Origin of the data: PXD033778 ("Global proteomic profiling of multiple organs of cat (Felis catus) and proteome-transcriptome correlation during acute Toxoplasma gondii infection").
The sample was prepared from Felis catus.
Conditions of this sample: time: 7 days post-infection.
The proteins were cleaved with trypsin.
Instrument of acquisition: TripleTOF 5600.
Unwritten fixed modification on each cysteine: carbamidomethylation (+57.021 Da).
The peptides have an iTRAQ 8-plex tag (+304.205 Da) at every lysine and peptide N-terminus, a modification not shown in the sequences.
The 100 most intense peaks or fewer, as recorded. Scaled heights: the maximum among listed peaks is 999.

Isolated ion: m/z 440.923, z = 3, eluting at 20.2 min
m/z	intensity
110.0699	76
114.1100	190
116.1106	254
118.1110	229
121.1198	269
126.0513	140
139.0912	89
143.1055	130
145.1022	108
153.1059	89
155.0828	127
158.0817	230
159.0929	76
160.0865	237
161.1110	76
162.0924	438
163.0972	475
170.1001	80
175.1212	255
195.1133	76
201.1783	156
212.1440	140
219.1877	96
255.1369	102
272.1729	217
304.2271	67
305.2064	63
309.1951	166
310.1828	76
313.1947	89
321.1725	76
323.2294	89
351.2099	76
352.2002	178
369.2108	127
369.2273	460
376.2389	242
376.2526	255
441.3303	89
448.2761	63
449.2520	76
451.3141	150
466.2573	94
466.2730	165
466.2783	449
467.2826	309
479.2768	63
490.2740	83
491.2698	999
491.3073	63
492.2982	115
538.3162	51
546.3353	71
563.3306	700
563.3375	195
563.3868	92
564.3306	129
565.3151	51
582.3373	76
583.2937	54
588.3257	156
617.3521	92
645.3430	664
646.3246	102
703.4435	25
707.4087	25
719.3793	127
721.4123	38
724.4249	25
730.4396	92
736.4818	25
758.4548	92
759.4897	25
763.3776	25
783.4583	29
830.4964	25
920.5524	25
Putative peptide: ADPGIPPPPR
Chance of being right: 0.99
Other candidates: -
Mods: only the fixed ones
Theoretical neutral mass: 1319.7504 Da
Bond coverage: 9 of 9
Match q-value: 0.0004
Species: Felis catus
Residues whose order the peaks leave open: none
Marked peaks: 114.1100 reporter ion, 116.1106 reporter ion, 118.1110 reporter ion, 121.1198 reporter ion, 155.0828 int. PG, 175.1212 y_1, 195.1133 int. PP, 272.1729 y_2, 352.2002 y_3-NH3, 369.2273 y_3, 376.2526 b_1, 449.2520 y_4-NH3, 466.2783 y_4, 491.2698 b_2, 563.3306 y_5, 564.3306 y_5 isotope, 588.3257 b_3, 645.3430 b_4, 830.4964 y_8